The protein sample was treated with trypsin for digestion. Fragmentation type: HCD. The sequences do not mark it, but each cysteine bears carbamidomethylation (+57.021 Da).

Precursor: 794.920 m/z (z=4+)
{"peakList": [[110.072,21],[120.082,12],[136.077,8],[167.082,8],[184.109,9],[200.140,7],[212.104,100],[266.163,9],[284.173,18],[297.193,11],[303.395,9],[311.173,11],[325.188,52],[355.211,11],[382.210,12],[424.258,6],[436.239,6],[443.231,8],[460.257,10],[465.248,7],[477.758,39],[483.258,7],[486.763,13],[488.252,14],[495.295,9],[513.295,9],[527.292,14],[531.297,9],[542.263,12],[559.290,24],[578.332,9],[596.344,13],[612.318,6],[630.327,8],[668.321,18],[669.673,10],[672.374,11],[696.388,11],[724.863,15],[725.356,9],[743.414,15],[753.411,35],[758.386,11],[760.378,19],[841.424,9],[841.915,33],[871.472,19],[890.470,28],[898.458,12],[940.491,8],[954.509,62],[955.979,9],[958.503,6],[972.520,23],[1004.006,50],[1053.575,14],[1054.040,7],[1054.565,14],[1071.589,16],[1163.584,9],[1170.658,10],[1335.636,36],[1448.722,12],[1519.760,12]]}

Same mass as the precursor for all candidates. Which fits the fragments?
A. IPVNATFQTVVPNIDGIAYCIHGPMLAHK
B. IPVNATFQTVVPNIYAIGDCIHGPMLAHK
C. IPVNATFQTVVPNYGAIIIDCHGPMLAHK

(B)

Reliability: good
Fragment matches: internal PN 212.10 | b9-H2O 954.51 | internal PNI 325.19 | y18 2+ 1004.01 | y12 1335.64 | y7 753.41 | y15 2+ 841.92 | y8 890.47 | internal PNIYA 559.29 | b9 972.52 | Imm-H 110.07 | y14 2+ 760.38 | b8 871.47 | y2 284.17 | y12 2+ 668.32 | b10 1071.59 | y13 2+ 724.86 | b7 743.41 | b10-H2O 1053.58 | internal PNIY 488.25 | b10-NH3 1054.57 | b6 596.34 | y13 1448.72 | Imm-F 120.08 | y16 2+ 898.46 | y14 1519.76 | internal PVNA 382.21 | y6 696.39 | internal PVN 311.17 | internal PNIYAI 672.37 | y3 355.21 | b11 1170.66 | y18 3+ 669.67 | y2-H2O 266.16 | b5 495.30 | y10 1163.58 | internal PN-CO 184.11 | b6-H2O 578.33 | Imm-Y 136.08 | internal PVNATF 630.33 | internal PVNAT 483.26 | b4 424.26